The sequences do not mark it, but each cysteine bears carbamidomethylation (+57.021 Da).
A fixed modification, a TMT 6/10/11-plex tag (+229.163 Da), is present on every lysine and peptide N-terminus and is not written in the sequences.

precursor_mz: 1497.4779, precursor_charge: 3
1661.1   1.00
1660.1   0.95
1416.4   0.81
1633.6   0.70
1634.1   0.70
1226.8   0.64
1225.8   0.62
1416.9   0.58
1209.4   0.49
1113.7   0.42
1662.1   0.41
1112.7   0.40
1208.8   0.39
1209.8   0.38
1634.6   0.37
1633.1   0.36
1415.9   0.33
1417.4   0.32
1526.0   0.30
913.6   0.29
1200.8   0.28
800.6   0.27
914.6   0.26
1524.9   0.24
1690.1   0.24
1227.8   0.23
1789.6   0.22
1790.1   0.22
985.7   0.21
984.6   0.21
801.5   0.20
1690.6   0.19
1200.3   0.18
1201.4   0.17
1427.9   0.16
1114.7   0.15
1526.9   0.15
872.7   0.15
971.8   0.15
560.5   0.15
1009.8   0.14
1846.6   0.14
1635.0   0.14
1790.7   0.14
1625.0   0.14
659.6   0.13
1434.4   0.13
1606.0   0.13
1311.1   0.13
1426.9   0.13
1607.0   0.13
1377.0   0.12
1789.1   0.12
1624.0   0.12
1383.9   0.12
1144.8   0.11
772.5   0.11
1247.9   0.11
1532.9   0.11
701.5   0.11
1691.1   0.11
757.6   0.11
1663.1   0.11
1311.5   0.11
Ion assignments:
y3: 560.5
y4: 659.6
y6: 872.7
y7: 971.8
y9: 1247.9
y10: 1377.0
y13: 1660.1
y17++: 1144.8
y18++: 1209.4
y21++: 1383.9
y22++: 1434.4
y26++: 1633.6
y27++: 1690.1
y29++: 1789.6
b5: 701.5
b6: 800.6
b7: 913.6
b8: 984.6
b9: 1112.7
b10: 1225.8
b13: 1524.9
b14: 1624.0
b23++: 1416.4
y18-H2O++: 1200.3
b14-H2O: 1606.0
a6: 772.5
y13 iso1: 1661.1
Match: NNEGGVIAQLPSDVTSFN[Deamidated]Q[Deamidated]TGLKPGEEYIVNVVALK
Confidence: likely, 75%
Competing matches: NNEGGVIAQLPSDVTSFN[Deamidated]QTGLKPGEEYIVNVVALK selected as M+1, unlikely, 5%
A deamidated peptide is hard to tell from a heavier isotope of the unmodified one.

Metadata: Recorded for this sample: organism: Mus musculus; material: cerebral cortex; time: adult; extract: N-glycopeptides (HILIC and multi-lectin enrichment, PNGase F deglycosylated); fraction: 11. Protease used: trypsin. These are CID spectra acquired on Orbitrap Fusion Lumos. Fragment tolerance: 0.5 m/z.